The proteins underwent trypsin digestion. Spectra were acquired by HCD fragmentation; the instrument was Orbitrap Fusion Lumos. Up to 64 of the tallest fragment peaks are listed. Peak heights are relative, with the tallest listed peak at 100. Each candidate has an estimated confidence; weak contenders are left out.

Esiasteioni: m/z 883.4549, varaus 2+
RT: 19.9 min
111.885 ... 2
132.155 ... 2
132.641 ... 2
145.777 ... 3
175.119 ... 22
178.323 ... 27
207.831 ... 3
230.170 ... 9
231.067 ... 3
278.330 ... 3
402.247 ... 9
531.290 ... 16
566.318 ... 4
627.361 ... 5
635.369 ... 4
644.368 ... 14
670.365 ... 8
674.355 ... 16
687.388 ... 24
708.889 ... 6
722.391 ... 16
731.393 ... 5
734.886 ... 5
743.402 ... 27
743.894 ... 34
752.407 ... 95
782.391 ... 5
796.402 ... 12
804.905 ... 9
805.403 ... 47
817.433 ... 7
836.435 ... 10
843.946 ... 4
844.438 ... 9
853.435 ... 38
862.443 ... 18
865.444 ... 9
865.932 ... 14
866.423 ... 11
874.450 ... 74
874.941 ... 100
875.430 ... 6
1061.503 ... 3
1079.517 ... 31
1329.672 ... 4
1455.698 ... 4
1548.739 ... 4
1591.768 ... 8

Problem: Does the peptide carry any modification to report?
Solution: The answer is yes: a TMT 6/10/11-plex tag on K5.

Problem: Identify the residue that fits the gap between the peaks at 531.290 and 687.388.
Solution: Difference 156.098, in line with arginine (R) (residue mass 156.101).

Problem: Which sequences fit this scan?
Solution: FDSEK[TMT6plex]AGDREVQR
Probability: 99%
Could also be: -

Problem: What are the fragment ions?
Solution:
y1+	175.12
cleaved tag	230.17
y3+	402.25
y4+	531.29
y9-H2O++	635.37
y9++	644.37
y5-NH3+	670.37
y5+	687.39
y10++	708.89
y11-H2O++	743.40
y11-NH3++	743.89
y11++	752.41
b12++	796.40
b5+	836.44
prec-H2O++	874.45
prec-NH3++	874.94
b8-H2O+	1061.50
b8+	1079.52
b12+	1591.77

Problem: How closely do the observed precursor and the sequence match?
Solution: Theoretical m/z = 883.4552, thus error = -0.3 ppm.

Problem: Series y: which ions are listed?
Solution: y1, y3, y4, y5, y9, y10 and y11.

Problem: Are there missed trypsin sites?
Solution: Cleavage was missed after K5 and R9, for a total of 2.

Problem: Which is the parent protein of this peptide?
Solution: 26S proteasome regulatory subunit 6A (PSMC3, P17980), residues 296 to 308.